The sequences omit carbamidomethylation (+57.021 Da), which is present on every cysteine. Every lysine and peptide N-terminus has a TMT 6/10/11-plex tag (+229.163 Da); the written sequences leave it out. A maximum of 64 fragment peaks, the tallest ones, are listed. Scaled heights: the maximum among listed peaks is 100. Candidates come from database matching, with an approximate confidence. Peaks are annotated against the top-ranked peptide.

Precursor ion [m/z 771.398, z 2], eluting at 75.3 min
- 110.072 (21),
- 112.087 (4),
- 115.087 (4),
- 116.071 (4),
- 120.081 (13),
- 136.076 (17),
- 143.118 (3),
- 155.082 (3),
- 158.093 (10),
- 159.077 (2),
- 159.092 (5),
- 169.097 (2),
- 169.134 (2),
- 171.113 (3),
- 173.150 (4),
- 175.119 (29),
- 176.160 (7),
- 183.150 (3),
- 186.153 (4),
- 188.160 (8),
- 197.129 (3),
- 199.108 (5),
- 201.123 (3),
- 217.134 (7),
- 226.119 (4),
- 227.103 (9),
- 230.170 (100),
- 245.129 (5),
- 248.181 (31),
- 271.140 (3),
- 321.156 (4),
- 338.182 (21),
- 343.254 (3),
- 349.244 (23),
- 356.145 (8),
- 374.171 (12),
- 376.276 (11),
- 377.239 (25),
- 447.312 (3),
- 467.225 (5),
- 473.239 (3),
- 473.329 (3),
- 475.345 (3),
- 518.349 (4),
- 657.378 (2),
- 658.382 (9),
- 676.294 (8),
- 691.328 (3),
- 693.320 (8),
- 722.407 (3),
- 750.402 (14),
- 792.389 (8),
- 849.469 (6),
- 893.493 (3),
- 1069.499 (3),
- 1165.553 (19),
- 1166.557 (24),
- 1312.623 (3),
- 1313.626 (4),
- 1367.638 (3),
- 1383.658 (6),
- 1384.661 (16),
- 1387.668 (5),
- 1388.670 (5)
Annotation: [(175.119, "y1"), (338.182, "y2"), (467.225, "y3"), (693.320, "y5"), (792.389, "y6"), (1165.553, "y9"), (377.239, "b1"), (750.402, "b4"), (849.469, "b5"), (158.093, "y1-NH3"), (321.156, "y2-NH3"), (676.294, "y5-NH3"), (349.244, "a1"), (722.407, "a4"), (356.145, "int(PEE)"), (374.171, "int(PFE)"), (473.239, "int(PFEV)"), (112.087, "imm(R-NH3)"), (120.081, "imm(F)"), (136.076, "imm(Y)"), (230.170, "tag ion"), (1166.557, "y9 iso1")]
First choice: FPFEVPEEYR [0.99]
Modified residues: only the fixed ones
Elemental formula: C71[13C]4H105N14[15N]O20
Calculated monoisotopic mass: 1540.7765 Da
Bonds covered: 6 of 9

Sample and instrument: Taxon: Synechococcus elongatus PCC 7942 = FACHB-805. Sample conditions: strain: PCC 7942; method: TMT labelling, nanoLC-MS/MS Q Exactive HF-X, HCD DDA; mixed conditions: uninduced, 2 h induced, 4 h induced degron system (3 replicates each). For digestion, trypsin was used.